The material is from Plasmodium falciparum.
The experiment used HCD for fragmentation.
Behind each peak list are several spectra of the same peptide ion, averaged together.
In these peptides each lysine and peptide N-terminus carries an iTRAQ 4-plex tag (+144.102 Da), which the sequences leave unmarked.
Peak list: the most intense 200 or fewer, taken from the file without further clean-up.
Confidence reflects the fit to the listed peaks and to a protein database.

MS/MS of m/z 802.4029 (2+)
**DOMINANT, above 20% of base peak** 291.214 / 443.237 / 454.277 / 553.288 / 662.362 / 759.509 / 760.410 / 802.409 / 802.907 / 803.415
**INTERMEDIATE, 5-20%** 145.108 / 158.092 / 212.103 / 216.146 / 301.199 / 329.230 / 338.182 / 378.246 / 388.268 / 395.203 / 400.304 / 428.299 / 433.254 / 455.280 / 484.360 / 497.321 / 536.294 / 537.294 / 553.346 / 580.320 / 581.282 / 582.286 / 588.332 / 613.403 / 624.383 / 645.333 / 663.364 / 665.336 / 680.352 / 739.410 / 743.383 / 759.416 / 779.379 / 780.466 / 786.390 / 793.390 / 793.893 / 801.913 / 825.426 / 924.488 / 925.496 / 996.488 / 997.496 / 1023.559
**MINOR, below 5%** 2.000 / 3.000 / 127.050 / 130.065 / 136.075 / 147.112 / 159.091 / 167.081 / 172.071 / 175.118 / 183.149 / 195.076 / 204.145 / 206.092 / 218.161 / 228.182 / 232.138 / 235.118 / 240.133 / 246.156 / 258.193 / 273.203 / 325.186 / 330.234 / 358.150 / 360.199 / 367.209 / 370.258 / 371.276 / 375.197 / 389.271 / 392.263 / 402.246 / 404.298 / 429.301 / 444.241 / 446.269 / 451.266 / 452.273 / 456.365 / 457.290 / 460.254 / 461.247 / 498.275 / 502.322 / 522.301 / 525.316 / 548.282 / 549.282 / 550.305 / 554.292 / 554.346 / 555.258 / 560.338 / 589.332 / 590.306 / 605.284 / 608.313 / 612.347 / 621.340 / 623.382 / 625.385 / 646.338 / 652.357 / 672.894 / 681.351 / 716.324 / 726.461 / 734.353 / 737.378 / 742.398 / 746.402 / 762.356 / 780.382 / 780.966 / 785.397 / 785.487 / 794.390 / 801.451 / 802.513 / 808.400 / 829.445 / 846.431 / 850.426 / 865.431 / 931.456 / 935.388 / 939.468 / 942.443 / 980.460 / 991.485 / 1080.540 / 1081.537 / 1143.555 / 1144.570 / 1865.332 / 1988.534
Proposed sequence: TNTFGNYPNIYR
Posterior probability: 0.99
Modified residues: only the fixed ones
Calculated monoisotopic mass: 1602.7912 Da
Explained intensity: 31%
Bond coverage: 10 of 11
Order not shown by the fragments: P8-N9
Explained peaks: {"802.409": "precursor(2+)", "802.907": "precursor(2+) isotope", "662.362": "y5", "443.237": "b3-H2O", "145.108": "cleaved tag", "996.488": "y8", "793.893": "precursor-NH3(2+)", "825.426": "y6", "779.379": "b6", "433.254": "a3", "645.333": "y5-NH3", "997.496": "y8 isotope", "793.390": "precursor-H2O(2+)", "580.320": "a4", "663.364": "y5 isotope", "158.092": "y1-NH3", "665.336": "b5", "338.182": "y2", "136.075": "immonium Y", "246.156": "b1", "942.443": "b7", "175.118": "y1", "218.161": "a1", "590.306": "b4-H2O", "461.247": "b3", "780.382": "b6 isotope", "646.338": "y5-NH3 isotope", "548.282": "y4-NH3", "444.241": "b3-H2O isotope", "939.468": "y7", "360.199": "b2", "794.390": "precursor-NH3(2+) isotope", "451.266": "y3", "1143.555": "y9", "1144.570": "y9 isotope", "549.282": "y4-NH3 isotope", "608.313": "b4", "325.186": "internal-PNI", "762.356": "b6-NH3", "808.400": "y6-NH3"}